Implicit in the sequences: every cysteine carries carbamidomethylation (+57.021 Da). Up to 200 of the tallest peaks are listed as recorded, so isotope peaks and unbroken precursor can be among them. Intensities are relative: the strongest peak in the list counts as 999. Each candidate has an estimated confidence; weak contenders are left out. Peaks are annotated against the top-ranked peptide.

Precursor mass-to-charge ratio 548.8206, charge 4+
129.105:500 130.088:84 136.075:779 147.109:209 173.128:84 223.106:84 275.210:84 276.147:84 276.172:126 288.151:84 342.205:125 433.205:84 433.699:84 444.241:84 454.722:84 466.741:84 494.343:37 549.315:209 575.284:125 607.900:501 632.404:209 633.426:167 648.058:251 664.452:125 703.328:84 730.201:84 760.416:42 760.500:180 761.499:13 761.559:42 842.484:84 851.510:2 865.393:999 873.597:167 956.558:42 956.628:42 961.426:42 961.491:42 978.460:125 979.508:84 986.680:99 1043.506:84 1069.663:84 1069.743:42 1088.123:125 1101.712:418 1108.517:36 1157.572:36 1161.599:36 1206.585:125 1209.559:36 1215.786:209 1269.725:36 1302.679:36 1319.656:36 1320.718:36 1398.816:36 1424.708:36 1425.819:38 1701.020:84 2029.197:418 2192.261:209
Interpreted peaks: 275.210 y2, 632.404 y5, 760.500 y6, 873.597 y7, 986.680 y8, 1101.712 y9, 607.900 y10^2, 664.452 y11^2, 648.058 y16^3, 2029.197 y17, 865.393 b7, 433.205 b7^2, 978.460 b8, 1206.585 b10, 1319.656 b11, 130.088 y1-17, 842.484 y14-17^2, 223.106 a2, 2192.261 precursor, 276.172 FK internal, 342.205 ILD internal, 136.075 imm. Y, 761.499 y6 isotope
Proposed peptide: YSIKEDEILDILKPLFKK
ID confidence: secure, 99%
Formula: C104H170N22O29
Precursor mass error: +1.3 ppm
Intensity explained: 62%
Cleavages seen: 10 of 17
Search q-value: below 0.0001

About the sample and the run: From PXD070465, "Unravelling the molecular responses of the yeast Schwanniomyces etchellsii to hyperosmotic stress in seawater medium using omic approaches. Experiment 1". Conditions of this sample: organism: Schwanniomyces etchellsii; strain: CECT 11406; material: yeast cells. Digestion protease: trypsin. Measured on TripleTOF 6600+.